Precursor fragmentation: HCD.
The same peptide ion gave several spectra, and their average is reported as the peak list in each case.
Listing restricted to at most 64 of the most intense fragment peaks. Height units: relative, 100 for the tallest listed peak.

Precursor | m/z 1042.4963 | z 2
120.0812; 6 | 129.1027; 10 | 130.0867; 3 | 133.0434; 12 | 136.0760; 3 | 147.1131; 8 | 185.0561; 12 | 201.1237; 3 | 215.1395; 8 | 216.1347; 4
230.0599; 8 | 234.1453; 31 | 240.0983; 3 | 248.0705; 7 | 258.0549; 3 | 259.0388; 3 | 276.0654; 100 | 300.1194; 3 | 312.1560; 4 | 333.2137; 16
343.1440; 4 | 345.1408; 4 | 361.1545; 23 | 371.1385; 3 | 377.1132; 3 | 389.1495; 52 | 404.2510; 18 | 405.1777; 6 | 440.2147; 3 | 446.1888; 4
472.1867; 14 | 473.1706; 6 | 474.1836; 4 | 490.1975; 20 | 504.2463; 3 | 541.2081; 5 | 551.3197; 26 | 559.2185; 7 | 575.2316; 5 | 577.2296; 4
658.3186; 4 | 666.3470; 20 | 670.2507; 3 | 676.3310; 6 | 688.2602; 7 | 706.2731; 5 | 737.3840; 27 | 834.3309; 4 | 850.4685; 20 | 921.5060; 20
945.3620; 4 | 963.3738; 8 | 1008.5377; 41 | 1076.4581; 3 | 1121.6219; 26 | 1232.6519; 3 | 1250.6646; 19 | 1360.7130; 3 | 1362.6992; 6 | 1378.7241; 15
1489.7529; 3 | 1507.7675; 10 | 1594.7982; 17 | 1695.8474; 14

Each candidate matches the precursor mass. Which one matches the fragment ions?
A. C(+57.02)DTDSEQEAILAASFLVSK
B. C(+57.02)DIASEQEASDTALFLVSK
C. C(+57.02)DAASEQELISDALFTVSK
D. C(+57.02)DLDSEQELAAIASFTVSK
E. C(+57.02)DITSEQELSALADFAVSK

E
A count of matched b and y ions gives 5 for A, 6 for B, 4 for C, 6 for D and 24 for E.

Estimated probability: 99%
Peak annotations:
120.0812,immonium F
129.1027,y1-18
130.0867,y1-17
133.0434,a1
147.1131,y1
201.1237,int(LS)
215.1395,int(IT)
216.1347,y2-18
234.1453,y2
248.0705,a2
258.0549,b2-18
276.0654,b2
333.2137,y3
345.1408,int(SEQ)
361.1545,a3
371.1385,b3-18
389.1495,b3
404.2510,y4
405.1777,int(ADFA)
446.1888,int(TSEQ)
472.1867,b4-18
474.1836,int(SEQE)
490.1975,b4
551.3197,y5
559.2185,b5-18
577.2296,b5
666.3470,y6
688.2602,b6-18
706.2731,b6
737.3840,y7
834.3309,b7
850.4685,y8
921.5060,y9
945.3620,b8-18
963.3738,b8
1008.5377,y10
1076.4581,b9
1121.6219,y11
1232.6519,y12-18
1250.6646,y12
1360.7130,y13-18
1378.7241,y13
1489.7529,y14-18
1507.7675,y14
1594.7982,y15
1695.8474,y16